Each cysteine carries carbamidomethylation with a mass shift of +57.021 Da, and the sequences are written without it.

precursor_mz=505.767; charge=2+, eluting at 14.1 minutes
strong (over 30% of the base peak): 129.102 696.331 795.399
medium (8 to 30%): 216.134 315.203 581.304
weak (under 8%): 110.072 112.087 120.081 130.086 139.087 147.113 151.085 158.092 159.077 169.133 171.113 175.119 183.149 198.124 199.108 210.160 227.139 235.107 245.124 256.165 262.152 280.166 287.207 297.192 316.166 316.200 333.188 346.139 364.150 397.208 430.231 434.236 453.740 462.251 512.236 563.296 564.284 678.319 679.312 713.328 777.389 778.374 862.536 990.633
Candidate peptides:
1) SKVDFTASR, probability 99%
Modifications: none
Molecular formula: C43H71N13O15
Calculated monoisotopic mass: 1009.5193 Da
Share of listed intensity explained: 56%
Bond coverage: 8 of 8
Source protein: Apolipoprotein B-100 (LOC106571178, A0A1S3M854)
Protein positions: 1566-1574
Organism: Salmo salar
Fragment assignments:
R-NH3 immonium: 112.087
F immonium: 120.081
y1-NH3: 158.092
internal AS: 159.077
y1: 175.119
b2-H2O: 198.124
b2-NH3: 199.108
b2: 216.134
y2-NH3: 245.124
y2: 262.152
a3: 287.207
b3-H2O: 297.192
b3: 315.203
y3: 333.188
internal DFT-H2O: 346.139
internal DFT: 364.150
b4: 430.231
y4: 434.236
y8-NH3++: 453.740
y8++: 462.251
y5-H2O: 563.296
y5: 581.304
y6-H2O: 678.319
y6: 696.331
y7-H2O: 777.389
y7-NH3: 778.374
y7: 795.399

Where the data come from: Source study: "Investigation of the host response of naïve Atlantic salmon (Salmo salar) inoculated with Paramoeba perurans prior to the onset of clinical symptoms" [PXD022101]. The sample material stems from Salmo salar. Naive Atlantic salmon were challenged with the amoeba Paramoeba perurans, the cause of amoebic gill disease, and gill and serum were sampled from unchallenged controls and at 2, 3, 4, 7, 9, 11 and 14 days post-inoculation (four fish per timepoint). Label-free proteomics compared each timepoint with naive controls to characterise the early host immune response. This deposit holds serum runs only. Sample conditions: material: blood serum. Enzyme: trypsin. The instrument in this experiment was Q Exactive; ions were fragmented by HCD.